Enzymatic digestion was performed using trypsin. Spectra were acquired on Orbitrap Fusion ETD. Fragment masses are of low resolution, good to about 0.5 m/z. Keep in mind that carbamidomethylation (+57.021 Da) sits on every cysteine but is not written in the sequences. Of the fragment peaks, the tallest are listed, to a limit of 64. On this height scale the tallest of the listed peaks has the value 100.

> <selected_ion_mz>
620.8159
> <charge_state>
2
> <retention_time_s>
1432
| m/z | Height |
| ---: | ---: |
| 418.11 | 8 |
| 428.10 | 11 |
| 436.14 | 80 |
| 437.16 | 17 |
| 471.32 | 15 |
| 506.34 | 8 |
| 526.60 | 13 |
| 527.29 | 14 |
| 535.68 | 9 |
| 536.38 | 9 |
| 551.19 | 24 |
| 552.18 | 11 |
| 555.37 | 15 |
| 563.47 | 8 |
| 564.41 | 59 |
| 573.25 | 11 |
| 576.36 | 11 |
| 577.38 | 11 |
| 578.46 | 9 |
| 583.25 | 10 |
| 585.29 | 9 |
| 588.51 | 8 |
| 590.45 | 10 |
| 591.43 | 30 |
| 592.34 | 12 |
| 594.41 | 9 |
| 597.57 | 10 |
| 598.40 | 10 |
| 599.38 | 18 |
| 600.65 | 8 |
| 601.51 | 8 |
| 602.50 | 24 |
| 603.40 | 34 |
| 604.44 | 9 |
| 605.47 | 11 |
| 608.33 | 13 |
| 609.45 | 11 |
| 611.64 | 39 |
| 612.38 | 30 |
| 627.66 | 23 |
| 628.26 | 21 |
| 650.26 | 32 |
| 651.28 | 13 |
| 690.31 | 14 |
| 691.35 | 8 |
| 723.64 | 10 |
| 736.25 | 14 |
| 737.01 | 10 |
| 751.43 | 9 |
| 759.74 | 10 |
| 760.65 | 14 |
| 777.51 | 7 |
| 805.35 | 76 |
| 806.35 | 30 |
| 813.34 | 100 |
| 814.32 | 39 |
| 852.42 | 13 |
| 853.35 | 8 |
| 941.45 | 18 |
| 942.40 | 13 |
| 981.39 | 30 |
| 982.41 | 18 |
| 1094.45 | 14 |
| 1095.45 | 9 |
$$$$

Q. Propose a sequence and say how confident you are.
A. IGEKYVDMSAK
Confidence in the match: very high, 99%

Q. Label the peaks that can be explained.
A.
ion	m/z
y4-H2O	418.11
b4	428.10
y4	436.14
y4 13C	437.16
y8 2+	471.32
y9 2+	535.68
y5	551.19
y5 13C	552.18
y10 2+	564.41
b5-H2O	573.25
precursor-H2O 2+	611.64
y6	650.26
y6 13C	651.28
b6	690.31
a7	777.51
b7	805.35
b7 13C	806.35
y7	813.34
y7 13C	814.32
y8	941.45
y8 13C	942.40
b10	1094.45
b10 13C	1095.45

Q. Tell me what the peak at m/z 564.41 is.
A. The peak at m/z 564.41 is y10 2+: the last 10 residues (GEKYVDMSAK), charge 2+.

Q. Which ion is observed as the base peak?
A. m/z 813.34 is assigned as y7, that is, the last 7 residues (YVDMSAK), charge 1+.

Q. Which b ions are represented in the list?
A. b4, b6, b7 and b10.

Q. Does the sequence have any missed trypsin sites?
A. Missed after K4; count 1.